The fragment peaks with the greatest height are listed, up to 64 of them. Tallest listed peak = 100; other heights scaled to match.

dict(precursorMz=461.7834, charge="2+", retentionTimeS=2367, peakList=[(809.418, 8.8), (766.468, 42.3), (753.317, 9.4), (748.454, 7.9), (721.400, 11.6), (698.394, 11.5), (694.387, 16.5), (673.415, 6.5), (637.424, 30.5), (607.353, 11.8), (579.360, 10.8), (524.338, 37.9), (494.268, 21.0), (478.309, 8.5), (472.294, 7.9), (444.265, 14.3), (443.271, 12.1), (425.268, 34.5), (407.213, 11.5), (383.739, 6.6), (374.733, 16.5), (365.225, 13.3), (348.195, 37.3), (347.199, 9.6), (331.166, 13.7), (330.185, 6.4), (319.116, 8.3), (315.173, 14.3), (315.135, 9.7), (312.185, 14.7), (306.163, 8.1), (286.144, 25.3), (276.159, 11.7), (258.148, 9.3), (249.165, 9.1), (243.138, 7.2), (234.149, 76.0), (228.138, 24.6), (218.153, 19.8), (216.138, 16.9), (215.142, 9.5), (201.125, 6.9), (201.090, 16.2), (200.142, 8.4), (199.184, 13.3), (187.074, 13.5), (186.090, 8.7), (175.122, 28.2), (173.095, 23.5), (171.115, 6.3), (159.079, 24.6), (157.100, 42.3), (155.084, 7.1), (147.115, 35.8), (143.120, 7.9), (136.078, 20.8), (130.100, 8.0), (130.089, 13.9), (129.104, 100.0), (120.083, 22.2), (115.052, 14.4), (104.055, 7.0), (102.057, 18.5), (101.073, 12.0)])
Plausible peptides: {"GVELVLHR": "98%"}
Calculated mass: 921.5396 Da | Bonds covered: 6 of 7 | Source protein: Protein-export membrane protein SecG (secG, A0A1D2JW73) | Residues: 49-56 | Stretches of unproven order: G1-V2
Matched peaks:
- 102.057: imm E
- 129.104: a2+
- 157.100: b2+
- 175.122: y1+
- 258.148: a3+
- 286.144: b3+
- 312.185: y2+
- 374.733: y6-H2O++
- 383.739: y6++
- 425.268: y3+
- 524.338: y4+
- 637.424: y5+
- 748.454: y6-H2O+
- 766.468: y6+
Further peaks fit a co-eluting peptide: AENLFEAK (2+), giving y1+ 147.115, b2+ 201.090, y2+ 218.153, b3+ 315.135, y3+ 347.199, y4+ 494.268, y5+ 607.353, y6+ 721.400

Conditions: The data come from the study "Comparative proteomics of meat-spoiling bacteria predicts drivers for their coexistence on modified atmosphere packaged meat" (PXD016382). Sample conditions: material: bacterial cells; medium: meat simulation medium; time: exponential growth phase. Proteins were digested with trypsin. Measured on Q Exactive HF-X (HCD).